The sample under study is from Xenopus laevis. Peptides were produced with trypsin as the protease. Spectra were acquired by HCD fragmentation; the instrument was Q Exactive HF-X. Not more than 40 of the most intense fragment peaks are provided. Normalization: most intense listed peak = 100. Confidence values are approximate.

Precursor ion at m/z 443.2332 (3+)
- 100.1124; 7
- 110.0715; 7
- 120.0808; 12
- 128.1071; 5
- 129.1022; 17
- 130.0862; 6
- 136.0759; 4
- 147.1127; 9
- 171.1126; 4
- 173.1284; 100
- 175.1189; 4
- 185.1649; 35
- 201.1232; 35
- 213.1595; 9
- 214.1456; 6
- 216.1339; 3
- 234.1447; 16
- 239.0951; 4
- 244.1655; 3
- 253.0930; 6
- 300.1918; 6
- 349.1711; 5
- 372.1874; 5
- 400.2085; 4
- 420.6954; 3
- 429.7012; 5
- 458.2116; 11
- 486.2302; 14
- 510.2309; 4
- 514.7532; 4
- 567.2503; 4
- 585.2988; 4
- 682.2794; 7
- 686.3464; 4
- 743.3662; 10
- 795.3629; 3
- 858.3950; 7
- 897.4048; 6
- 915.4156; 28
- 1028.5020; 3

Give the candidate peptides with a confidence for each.
SIVLGN[+0.9840]GTVHDSK - high

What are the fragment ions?
imm H 110.07
y1-H2O 129.10
y1-NH3 130.09
y1 147.11
int LG 171.11
a2 173.13
int IV-CO 185.16
b2 201.12
int IV 213.16
y2-H2O 216.13
y2 234.14
int HD 253.09
b3 300.19
y3 349.17
y7²⁺ 372.19
y8-H2O²⁺ 420.70
y8²⁺ 429.70
y9²⁺ 458.21
y4 486.23
y10²⁺ 514.75
y5 585.30
y6 686.35
y7 743.37
y8 858.40
y9-H2O 897.40
y9 915.42
y10 1028.50

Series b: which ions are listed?
b2 and b3.

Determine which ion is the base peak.
The peak at m/z 173.1284 belongs to a2, i.e. the first 2 residues (SI), charge 1+, minus CO.